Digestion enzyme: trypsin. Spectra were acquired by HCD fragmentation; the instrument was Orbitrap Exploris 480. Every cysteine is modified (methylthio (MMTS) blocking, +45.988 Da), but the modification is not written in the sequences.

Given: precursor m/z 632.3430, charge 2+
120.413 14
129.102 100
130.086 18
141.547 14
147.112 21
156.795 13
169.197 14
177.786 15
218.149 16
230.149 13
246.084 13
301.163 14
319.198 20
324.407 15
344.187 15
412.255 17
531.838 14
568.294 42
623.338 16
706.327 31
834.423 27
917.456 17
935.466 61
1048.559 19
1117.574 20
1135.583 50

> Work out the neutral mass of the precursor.
Neutral mass = 2 × (m/z − 1.00728) = 1262.671 Da.

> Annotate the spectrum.
m/z 147.112: y1
m/z 218.149: y2
m/z 319.198: y3
m/z 706.327: y6
m/z 834.423: y7
m/z 935.466: y8
m/z 1048.559: y9
m/z 1135.583: y10
m/z 568.294: y10++
m/z 1117.574: b10
m/z 129.102: y1-H2O
m/z 130.086: y1-NH3
m/z 917.456: y8-H2O
m/z 412.255: b4-H2O
m/z 623.338: p-H2O++
m/z 230.149: int. TK

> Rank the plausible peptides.
KSITKEEETAK, 0.99

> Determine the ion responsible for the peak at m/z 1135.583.
The signal at m/z 1135.583 is annotated y10: the last 10 residues (SITKEEETAK), charge 1+.